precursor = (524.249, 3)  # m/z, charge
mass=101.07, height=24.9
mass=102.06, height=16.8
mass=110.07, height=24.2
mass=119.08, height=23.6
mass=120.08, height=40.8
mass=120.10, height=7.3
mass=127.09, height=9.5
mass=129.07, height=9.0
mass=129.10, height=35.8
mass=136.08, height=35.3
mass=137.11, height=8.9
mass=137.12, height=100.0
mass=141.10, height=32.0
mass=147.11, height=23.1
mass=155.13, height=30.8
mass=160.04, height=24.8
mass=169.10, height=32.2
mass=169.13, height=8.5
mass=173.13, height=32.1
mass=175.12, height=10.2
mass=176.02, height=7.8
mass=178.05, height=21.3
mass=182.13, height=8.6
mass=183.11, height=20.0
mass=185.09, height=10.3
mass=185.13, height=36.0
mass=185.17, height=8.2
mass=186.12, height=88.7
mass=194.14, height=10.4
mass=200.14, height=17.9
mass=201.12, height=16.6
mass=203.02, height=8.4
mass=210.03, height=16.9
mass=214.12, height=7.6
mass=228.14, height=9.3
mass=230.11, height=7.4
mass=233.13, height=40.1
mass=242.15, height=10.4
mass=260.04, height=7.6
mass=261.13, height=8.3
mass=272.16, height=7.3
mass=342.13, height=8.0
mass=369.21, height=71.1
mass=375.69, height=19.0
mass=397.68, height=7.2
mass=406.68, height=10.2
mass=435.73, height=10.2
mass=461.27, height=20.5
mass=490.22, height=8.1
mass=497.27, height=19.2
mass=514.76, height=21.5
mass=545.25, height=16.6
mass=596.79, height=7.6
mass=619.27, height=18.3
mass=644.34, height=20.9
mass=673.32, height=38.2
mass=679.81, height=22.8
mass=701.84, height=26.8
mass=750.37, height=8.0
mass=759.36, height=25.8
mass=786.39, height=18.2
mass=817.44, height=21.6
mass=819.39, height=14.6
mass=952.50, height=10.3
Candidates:
- NVM[Oxidation]EEGK[Label:13C(6)15N(2)]DFQPSR[Label:13C(6)15N(4)] - 0.99
Molecular formula: C52[13C]12H101N13[15N]6O24S; Bonds covered: 8 of 12; Order not shown by the fragments: N1-V2, M3-E5, G6-K7
Fragment assignments: 186.12: a2, 369.21: y3, 120.08: immonium F, 185.13: y1, 759.36: y6, 101.07: immonium Q, 644.34: y5, 497.27: y4, 102.06: immonium E, 952.50: y8, 214.12: b2, 596.79: y10-H2O^2, 272.16: y2, 397.68: b7-H2O^2

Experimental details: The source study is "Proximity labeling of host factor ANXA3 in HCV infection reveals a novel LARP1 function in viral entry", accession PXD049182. Conditions of this sample: organism: Homo sapiens; hepatitis C virus; strain: Huh7.5; material: cell lysate streptavidin pull-down; extract: biotinylated proteins, streptavidin enrichment, in-gel trypsin digest. Protease: trypsin. Spectra were recorded on Q Exactive using HCD fragmentation.